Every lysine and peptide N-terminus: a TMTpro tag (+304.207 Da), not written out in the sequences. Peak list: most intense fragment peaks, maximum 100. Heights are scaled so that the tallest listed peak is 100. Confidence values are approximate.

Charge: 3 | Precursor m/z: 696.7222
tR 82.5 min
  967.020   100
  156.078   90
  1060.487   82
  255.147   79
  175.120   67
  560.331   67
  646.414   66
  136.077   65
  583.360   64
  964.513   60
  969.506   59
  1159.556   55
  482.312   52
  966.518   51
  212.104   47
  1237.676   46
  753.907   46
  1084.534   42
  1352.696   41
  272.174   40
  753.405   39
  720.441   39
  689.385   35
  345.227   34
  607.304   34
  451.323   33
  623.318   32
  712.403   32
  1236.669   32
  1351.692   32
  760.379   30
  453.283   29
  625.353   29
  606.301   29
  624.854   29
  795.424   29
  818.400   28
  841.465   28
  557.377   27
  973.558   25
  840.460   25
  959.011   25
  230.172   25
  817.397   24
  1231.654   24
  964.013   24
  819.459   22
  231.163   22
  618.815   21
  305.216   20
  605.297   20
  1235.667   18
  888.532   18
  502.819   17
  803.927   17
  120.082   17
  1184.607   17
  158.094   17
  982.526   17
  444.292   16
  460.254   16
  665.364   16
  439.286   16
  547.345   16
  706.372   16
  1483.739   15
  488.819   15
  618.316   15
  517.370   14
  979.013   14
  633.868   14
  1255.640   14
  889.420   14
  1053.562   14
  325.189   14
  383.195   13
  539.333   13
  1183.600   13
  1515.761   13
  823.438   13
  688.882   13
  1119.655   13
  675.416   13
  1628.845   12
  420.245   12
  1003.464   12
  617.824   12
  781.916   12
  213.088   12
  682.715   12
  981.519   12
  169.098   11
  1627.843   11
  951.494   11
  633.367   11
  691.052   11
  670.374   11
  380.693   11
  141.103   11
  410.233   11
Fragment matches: 175.120 -> y1 +R, 272.174 -> y2 +P, 482.312 -> y4 +PL, 583.360 -> y5 +T, 712.403 -> y6 +E, 840.460 -> y7 +Q, 969.506 -> y8 +E, 1084.534 -> y9 +D, 1183.600 -> y10 +V, 1351.692 -> y12 +PA, 1627.843 -> y14 +LY, 231.163 -> b1 2+ +R, 453.283 -> b5 2+, 502.819 -> b6 2+ +V, 1119.655 -> b7 +D, 560.331 -> b7 2+, 624.854 -> b8 2+ +E, 688.882 -> b9 2+ +Q, 753.405 -> b10 2+ +E, 803.927 -> b11 2+ +T, 158.094 -> y1-NH3, 255.147 -> y2-NH3, 823.438 -> y7-NH3, 951.494 -> y8-H2O, 618.815 -> y11-H2O 2+, 557.377 -> b2-NH3, 720.441 -> b3-NH3, 888.532 -> b5-NH3, 691.052 -> precursor-NH3 3+, 383.195 -> internal PAVD, 136.077 -> Y immonium, 305.216 -> tag ion, 625.353 -> b8 2+ isotope, 753.907 -> b10 2+ isotope, 1184.607 -> y10 isotope, 1352.696 -> y12 isotope, 1628.845 -> y14 isotope
Interpretation: RLYPAVDEQETPLPR - 0.99
Molecular formula: C87[13C]7H151N23[15N]2O28 | Calculated mass: 2087.1336 Da | Mass error: +5.3 ppm | Intensity explained: 42% | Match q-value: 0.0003 | Protein match: Ran-binding protein 9 (Ranbp9, P69566) | Residues the ladder does not order: L2-Y3, P4-A5, P12-L13

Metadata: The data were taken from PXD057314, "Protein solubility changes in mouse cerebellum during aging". This sample is of Mus musculus origin. Sample conditions: run type: fraction series; material: cerebellum; fraction: 64. Digestion: trypsin. Instrument = Orbitrap Exploris 480; fragmentation = HCD.